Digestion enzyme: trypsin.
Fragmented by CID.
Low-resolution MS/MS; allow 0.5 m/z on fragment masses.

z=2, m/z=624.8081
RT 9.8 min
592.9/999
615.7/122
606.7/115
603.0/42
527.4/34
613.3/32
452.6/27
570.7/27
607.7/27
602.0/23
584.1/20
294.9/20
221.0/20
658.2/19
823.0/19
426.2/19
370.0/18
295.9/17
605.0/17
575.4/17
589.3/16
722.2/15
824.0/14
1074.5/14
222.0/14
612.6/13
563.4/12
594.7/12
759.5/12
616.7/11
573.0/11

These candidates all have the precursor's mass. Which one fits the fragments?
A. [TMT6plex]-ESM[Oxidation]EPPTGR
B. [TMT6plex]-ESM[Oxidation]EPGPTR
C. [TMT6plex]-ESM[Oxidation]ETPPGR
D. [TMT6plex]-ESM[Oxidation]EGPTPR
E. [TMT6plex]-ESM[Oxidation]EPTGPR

Selected: C, [TMT6plex]-ESM[Oxidation]ETPPGR. b and y ion matches: 4 for A, 4 for B, 6 for C, 4 for D and 4 for E.

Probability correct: 0.85
Peaks accounted for:
- 527.4: y5
- 592.9: b3
- 615.7: prec-H2O^2